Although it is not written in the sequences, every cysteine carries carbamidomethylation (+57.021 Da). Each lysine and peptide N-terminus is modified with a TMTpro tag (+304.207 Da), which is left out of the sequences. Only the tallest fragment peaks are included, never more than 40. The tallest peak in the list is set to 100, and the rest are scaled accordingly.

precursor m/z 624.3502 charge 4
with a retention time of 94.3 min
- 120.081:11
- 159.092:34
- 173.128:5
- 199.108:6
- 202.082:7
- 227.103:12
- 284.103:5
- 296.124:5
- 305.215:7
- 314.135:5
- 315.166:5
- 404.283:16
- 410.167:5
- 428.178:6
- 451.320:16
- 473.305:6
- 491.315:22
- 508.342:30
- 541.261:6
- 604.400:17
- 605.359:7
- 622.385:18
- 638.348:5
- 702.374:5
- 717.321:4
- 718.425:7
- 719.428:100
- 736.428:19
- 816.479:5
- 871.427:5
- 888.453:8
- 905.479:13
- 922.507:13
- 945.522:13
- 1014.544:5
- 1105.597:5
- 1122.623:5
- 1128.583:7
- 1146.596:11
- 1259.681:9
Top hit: VSIDPESNIISIWNNGK, probability 99%
Calculated mass: 2493.3724 Da; Precursor error: -0.3 ppm; Bonds covered: 14 of 16; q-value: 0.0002; Neutral mass: 2493.372 Da
Labelled peaks:
- 120.081:11 <?>
- 159.092:34 <Imm-W>
- 173.128:5 <?>
- 199.108:6 <internal PE-28>
- 202.082:7 <internal SN>
- 227.103:12 <internal PE>
- 284.103:5 <?>
- 296.124:5 <internal PES-18>
- 305.215:7 <intact tag>
- 314.135:5 <internal PES>
- 315.166:5 <internal SNI>
- 404.283:16 <b1>
- 410.167:5 <?>
- 428.178:6 <internal PESN>
- 451.320:16 <y1>
- 473.305:6 <b2-18>
- 491.315:22 <b2>
- 508.342:30 <y2>
- 541.261:6 <internal PESNI>
- 604.400:17 <b3>
- 605.359:7 <y3-17>
- 622.385:18 <y3>
- 638.348:5 <?>
- 702.374:5 <?>
- 717.321:4 <?>
- 718.425:7 <?>
- 719.428:100 <b4>
- 736.428:19 <y4>
- 816.479:5 <b5>
- 871.427:5 <?>
- 888.453:8 <?>
- 905.479:13 <y5-17>
- 922.507:13 <y5>
- 945.522:13 <b6>
- 1014.544:5 <b7-18>
- 1105.597:5 <y7-17>
- 1122.623:5 <y7>
- 1128.583:7 <b8-18>
- 1146.596:11 <b8>
- 1259.681:9 <b9>

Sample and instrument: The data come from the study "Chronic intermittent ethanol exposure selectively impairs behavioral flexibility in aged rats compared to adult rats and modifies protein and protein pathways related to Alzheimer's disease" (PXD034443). This sample is of Rattus norvegicus origin. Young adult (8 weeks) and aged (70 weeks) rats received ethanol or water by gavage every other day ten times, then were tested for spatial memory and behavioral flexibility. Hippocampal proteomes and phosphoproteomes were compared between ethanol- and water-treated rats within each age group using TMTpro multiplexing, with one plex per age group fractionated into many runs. The sample: material: hippocampus; time: aged (70 weeks old at start); tmt mix: ethanol gavage and water gavage rats; fraction: 11. Digestion protease: trypsin. Measured on Q Exactive HF.